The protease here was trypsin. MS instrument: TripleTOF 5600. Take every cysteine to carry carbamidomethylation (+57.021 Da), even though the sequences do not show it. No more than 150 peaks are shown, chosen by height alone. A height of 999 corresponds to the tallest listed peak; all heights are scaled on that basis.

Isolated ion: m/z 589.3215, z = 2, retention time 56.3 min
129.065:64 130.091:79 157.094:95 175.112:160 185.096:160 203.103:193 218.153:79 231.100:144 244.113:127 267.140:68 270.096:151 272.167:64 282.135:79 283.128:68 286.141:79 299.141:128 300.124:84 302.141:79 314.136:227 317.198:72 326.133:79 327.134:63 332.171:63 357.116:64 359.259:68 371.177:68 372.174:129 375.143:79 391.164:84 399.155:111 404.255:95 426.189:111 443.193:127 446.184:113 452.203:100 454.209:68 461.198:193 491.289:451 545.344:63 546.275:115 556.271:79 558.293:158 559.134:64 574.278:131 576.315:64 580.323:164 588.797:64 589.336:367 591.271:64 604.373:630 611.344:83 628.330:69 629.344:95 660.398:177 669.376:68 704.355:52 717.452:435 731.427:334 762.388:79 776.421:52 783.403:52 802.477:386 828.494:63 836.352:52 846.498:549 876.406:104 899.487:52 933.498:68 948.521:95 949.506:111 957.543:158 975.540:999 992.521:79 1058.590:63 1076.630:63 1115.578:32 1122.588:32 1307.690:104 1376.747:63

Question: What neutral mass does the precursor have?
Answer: The m/z less the proton mass (1.00728), all multiplied by 2, is 1176.628 Da.

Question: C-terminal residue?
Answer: K = lysine.

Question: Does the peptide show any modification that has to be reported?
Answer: Nope.

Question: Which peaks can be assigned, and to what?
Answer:
m/z 175.112: a2
m/z 185.096: b2-H2O
m/z 203.103: b2
m/z 218.153: y2
m/z 231.100: internal TE
m/z 314.136: b3-H2O
m/z 404.255: y4
m/z 461.198: b4
m/z 491.289: y5
m/z 556.271: b5-H2O
m/z 574.278: b5
m/z 580.323: parent-H2O++
m/z 604.373: y6
m/z 717.452: y7
m/z 828.494: y8-H2O
m/z 846.498: y8
m/z 957.543: y9-H2O
m/z 975.540: y9
m/z 1058.590: y10-H2O

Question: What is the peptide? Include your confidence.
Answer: TTEEILSSVAK
Estimated confidence: confident, 99%
Other candidates: none

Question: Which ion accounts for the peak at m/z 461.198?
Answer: The peak at m/z 461.198 is assigned to b4, which represents the first 4 residues (TTEE), charge 1+.

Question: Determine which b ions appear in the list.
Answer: b2, b4 and b5.